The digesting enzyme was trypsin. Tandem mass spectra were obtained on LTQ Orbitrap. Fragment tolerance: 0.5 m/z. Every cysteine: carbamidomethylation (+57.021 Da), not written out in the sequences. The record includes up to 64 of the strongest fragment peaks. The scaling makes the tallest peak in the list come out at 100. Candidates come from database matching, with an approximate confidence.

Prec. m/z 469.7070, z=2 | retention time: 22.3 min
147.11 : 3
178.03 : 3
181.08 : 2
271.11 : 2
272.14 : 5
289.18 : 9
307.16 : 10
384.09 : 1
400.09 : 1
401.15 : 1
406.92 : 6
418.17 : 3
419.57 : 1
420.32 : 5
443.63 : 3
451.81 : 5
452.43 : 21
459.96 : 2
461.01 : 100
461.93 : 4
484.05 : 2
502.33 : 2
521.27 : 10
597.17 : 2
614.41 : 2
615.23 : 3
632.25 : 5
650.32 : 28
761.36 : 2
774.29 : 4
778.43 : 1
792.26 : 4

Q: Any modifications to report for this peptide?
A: The answer is no.

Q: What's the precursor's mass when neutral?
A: 937.399 Da = 2 × (m/z − 1.00728).

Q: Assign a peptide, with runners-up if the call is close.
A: CQETLCK - 99%

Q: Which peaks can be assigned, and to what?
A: 147.11: y1, 271.11: b2-H2O, 272.14: b2-NH3, 289.18: b2 or y2-H2O, 307.16: y2, 400.09: b3-H2O, 401.15: b3-NH3, 418.17: b3, 420.32: y3, 461.01: precursor-H2O++, 521.27: y4, 615.23: b5-NH3, 632.25: b5, 650.32: y5, 774.29: b6-H2O, 792.26: b6